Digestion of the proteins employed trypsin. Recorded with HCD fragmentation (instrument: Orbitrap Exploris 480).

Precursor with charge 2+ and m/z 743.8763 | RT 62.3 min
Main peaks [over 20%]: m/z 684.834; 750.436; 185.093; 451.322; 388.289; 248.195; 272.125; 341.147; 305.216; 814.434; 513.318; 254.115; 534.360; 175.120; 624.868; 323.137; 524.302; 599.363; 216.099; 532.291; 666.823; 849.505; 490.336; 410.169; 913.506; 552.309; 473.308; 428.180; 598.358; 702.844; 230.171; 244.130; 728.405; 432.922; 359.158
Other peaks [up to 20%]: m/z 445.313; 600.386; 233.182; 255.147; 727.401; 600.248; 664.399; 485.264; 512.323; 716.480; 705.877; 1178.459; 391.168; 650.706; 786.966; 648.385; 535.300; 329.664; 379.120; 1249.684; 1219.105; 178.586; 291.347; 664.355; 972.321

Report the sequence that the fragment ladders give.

Precursor m/z 743.8763, charge 2+, neutral mass 1485.738 Da.

y ions: C-terminus first, starting mass water plus a proton (19.018):
y1 451.322: +432.304 = K(+304.21)
y2 598.358: +147.036 = M(+15.99)
y3 727.401: +129.043 = E
y4 814.434: +87.033 = S
y5 913.506: +99.072 = V
From: last y ion; to: whole peptide (MH+); difference: 573.24 = residues not identified by this step

Reading the b ions from the N-terminus, with a proton (1.007) as the start:
b2 185.093: +184.086 = perhaps P + S (order unknown)
b3 272.125: +87.032 = S
b4 359.158: +87.033 = S

Given the precursor mass, the b ion at 359.158 and the y ion at 913.506 break bonds that are 215.09 apart: perhaps N + T, or Q + S (order unknown)

What the steps support is <184.086>SS<215.09>VSEM(ox)K(tmtpro); they leave the rest open.

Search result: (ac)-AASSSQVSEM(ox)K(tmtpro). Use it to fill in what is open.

184.086: (ac)-AA, 184.085 by calculation
215.09: SQ, 215.091 by calculation
Calculated mass 1485.731 Da; observed 1485.738 Da.

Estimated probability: 0.99
Assignments:
y1	451.32
y2	598.36
y3	727.40
y4	814.43
y5	913.51
b2	185.09
b3	272.13
b4	359.16
y2-CH4SO	534.36
y4-CH4SO	750.44
y5-CH4SO	849.51
b3-H2O	254.12
b4-H2O	341.15
b5-H2O	428.18
a3	244.13
tag ion	305.22